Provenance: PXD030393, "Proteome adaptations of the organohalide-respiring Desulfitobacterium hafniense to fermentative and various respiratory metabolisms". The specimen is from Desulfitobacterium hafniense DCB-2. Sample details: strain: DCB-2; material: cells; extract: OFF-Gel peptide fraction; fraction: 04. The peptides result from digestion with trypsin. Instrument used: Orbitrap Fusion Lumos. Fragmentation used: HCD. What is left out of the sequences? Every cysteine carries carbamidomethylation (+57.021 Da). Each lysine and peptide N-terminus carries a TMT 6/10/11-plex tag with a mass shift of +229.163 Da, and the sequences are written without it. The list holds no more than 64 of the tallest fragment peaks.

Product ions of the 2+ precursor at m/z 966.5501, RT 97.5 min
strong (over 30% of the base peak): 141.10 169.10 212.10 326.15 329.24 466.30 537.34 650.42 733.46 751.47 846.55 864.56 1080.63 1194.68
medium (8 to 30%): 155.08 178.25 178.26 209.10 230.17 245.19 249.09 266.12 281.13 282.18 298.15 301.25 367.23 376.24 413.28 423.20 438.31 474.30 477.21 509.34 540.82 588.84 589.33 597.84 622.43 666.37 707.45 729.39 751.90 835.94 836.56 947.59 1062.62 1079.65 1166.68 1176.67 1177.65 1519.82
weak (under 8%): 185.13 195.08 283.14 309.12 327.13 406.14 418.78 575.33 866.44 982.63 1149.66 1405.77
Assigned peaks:
  245.19 y(2) +IL
  413.28 y(4) +PA
  329.24 b(1) +V
  466.30 b(2) +H
  537.34 b(3) +A
  650.42 b(4) +L
  751.47 b(5) +T
  864.56 b(6) +I
  1080.63 b(8) +TD
  540.82 b(8) 2+
  1194.68 b(9) +N
  597.84 b(9) 2+
  1405.77 b(12) +PGG
  1519.82 b(13) +N
  733.46 b(5)-H2O
  846.55 b(6)-H2O
  947.59 b(7)-H2O
  1062.62 b(8)-H2O
  1176.67 b(9)-H2O
  1177.65 b(9)-NH3
  588.84 b(9)-H2O 2+
  589.33 b(9)-NH3 2+
  666.37 b(11)-NH3 2+
  751.90 b(13)-NH3 2+
  835.94 b(15)-NH3 2+
  301.25 a(1)
  438.31 a(2)
  509.34 a(3)
  622.43 a(4)
  836.56 a(6)
  1166.68 a(9)
  141.10 int PA-CO
  155.08 int PG
  169.10 int PA
  185.13 int AL
  209.10 int HA
  212.10 int NP
  282.18 int PAI
  283.14 int NPA
  326.15 int NPGG
  327.13 int DNP
  423.20 int PGGNP
  230.17 intact tag
Best match: VHALTITDNPGGNPAIL
Match confidence: 99%
Other candidates: nothing close
Modifications: only the fixed ones
Chemical formula: C83[13C]4H143N22[15N]O26
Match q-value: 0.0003
Source protein: Methylenetetrahydrofolate reductase (Dhaf_0077, B8FY41)
Location: 48-64
Taxon: Desulfitobacterium hafniense
Termini: one end was not made by the enzyme
Order not fixed by the main ion series: T7-D8, P10-G12, P14-A15